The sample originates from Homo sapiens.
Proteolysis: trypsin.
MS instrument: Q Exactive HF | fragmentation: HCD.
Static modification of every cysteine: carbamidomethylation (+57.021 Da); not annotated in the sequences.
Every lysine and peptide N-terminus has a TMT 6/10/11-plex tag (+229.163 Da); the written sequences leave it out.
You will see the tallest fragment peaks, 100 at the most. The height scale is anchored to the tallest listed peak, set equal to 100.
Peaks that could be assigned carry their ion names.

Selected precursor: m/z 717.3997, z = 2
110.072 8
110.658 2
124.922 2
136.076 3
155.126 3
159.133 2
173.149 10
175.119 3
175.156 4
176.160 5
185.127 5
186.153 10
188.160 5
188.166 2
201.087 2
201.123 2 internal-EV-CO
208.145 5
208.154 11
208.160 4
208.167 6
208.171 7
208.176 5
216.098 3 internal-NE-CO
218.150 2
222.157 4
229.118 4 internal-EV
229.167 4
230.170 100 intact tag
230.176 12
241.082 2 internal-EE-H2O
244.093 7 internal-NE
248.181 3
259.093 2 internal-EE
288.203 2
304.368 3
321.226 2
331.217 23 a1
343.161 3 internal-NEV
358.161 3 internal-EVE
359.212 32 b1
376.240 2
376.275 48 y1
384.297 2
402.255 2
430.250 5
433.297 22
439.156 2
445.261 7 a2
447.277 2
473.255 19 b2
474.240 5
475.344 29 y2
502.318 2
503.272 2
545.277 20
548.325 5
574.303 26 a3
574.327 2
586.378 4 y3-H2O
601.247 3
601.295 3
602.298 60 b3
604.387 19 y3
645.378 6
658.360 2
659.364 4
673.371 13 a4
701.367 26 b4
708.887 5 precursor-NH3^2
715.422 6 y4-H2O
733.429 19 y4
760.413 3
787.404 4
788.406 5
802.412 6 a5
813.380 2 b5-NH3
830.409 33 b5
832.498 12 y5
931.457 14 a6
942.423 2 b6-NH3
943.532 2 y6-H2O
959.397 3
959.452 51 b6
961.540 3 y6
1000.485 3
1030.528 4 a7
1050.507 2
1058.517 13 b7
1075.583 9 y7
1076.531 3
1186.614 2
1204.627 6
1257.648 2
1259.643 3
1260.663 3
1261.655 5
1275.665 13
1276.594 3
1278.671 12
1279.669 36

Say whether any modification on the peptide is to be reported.
Nope.

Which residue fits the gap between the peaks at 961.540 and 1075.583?
Difference 114.043, in line with asparagine (N) (residue mass 114.043).

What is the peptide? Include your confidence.
ENEVEEVK (0.99)

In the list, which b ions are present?
b1, b2, b3, b4, b5, b6 and b7.

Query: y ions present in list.
y1, y2, y3, y4, y5, y6 and y7.